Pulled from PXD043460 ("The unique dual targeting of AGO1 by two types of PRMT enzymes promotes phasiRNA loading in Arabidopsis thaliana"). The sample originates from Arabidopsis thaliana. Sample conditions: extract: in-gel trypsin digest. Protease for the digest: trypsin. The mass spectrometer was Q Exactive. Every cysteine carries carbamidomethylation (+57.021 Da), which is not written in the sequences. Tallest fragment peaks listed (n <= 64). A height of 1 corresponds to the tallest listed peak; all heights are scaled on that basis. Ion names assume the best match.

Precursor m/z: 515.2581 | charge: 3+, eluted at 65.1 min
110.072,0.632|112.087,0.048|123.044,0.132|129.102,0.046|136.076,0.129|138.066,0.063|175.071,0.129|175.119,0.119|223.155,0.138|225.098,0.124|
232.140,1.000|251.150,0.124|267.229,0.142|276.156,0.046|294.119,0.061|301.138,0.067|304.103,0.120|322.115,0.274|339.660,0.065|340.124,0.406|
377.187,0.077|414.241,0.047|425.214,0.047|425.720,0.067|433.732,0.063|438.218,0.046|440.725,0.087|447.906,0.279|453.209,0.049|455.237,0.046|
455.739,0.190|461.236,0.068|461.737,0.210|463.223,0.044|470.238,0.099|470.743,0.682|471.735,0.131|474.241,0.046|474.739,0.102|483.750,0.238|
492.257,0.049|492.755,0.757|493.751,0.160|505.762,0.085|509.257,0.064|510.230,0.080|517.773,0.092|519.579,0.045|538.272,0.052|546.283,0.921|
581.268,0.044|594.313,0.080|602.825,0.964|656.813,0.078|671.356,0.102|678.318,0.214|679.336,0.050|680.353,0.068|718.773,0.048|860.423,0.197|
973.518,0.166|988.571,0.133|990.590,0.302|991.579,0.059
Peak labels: 175.12 y1 +R, 232.14 y2 +G, 581.27 y5 +AYD, 678.32 y6 +P, 339.66 y6++, 546.28 y10++, 602.83 y11++ +L, 671.36 y12++ +H, 447.91 y12+++, 340.12 b3 +DSH, 453.21 b4 +L, 510.23 b5 +G, 377.19 b7++ +SR, 433.73 b8++ +L, 517.77 b10++ +PA, 656.81 b12++ +YD, 594.31 y11-NH3++, 322.12 b3-H2O, 425.21 b8-NH3++, 175.07 a2, 509.26 precursor-H2O+++, 223.16 int(HL-CO), 225.10 int(SH), 251.15 int(HL), 110.07 immonium H, 112.09 immonium R-NH3, 136.08 immonium Y
Proposed peptide: DSHLGSRLPAYDGR
Conf.: very high
Modified residues: none
Theoretical neutral mass: 1542.7539 Da
Error: -0.9 ppm
Bonds covered: 10 of 13
Precursor neutral mass: 1542.752 Da
Order taken from the database: D1-S2, S6-R7, Y11-D12